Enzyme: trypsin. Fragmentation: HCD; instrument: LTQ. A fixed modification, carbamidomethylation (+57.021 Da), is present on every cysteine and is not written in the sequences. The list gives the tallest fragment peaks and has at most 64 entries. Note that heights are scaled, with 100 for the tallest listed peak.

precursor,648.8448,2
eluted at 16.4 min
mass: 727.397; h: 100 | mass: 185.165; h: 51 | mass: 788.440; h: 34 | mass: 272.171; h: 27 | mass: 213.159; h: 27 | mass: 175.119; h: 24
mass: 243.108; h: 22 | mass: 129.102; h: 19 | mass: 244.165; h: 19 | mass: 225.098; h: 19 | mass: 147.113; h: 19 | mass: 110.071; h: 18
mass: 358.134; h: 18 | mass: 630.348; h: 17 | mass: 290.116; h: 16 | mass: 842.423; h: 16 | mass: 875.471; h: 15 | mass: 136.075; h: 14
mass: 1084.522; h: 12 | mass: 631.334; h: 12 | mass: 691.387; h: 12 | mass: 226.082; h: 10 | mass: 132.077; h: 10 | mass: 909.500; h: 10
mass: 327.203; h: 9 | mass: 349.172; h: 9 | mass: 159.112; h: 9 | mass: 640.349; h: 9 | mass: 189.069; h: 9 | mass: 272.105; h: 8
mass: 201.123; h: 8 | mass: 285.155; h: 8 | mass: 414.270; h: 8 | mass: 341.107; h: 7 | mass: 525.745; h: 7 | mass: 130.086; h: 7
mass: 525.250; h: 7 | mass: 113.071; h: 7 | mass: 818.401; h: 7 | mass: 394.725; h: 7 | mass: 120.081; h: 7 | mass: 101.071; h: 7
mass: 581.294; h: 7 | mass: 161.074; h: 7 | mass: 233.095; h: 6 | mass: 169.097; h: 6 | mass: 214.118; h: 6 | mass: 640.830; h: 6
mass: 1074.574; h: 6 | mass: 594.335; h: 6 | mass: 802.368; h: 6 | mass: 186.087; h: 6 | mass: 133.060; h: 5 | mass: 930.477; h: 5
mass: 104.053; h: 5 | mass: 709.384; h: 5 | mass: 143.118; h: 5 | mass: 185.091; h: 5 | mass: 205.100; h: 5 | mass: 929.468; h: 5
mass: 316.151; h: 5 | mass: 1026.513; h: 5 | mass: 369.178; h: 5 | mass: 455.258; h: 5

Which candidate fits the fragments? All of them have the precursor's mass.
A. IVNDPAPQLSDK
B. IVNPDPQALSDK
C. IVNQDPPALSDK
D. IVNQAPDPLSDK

Pick C, IVNQDPPALSDK. Matched b and y ion counts: 5 for A, 5 for B, 9 for C and 7 for D.

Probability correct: 99%
Marked peaks: 727.397 [y7] | 185.165 [a2] | 213.159 [b2] | 129.102 [y1-H2O] | 147.113 [y1] | 358.134 [internal-NQD] | 630.348 [y6] | 842.423 [y8] | 1084.522 [y10] | 327.203 [b3] | 349.172 [y3] | 130.086 [y1-NH3] | 818.401 [b8-NH3] | 101.071 [Q immonium] | 581.294 [internal-PPALSD] | 709.384 [y7-H2O] | 316.151 [internal-LSD] | 455.258 [b4]